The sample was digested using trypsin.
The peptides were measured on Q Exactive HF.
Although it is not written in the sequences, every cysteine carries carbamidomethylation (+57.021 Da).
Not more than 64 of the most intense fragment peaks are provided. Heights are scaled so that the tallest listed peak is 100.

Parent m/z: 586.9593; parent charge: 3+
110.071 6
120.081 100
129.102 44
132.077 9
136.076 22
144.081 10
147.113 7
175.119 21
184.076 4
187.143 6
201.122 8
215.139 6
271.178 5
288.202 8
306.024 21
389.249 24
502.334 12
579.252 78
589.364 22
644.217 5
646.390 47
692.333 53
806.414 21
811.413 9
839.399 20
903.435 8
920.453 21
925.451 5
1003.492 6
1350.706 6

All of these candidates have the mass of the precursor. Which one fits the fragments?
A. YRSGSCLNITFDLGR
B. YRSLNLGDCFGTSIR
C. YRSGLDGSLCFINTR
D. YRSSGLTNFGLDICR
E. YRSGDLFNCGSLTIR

The answer is E, YRSGDLFNCGSLTIR. Ion types: b and y; matched: 1 for A, 2 for B, 2 for C, 1 for D and 11 for E.

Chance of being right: 99%
Ion assignments:
imm. F 120.081
b5 579.252
b6 692.333
y6 646.390
y3 389.249
y5 589.364
imm. Y 136.076
y7 806.414
y1 175.119
y8 920.453
b7 839.399
y4 502.334
y2 288.202
int(SL) 201.122
y8-NH3 903.435
int(LT-CO) 187.143
int(LT) 215.139
y2-NH3 271.178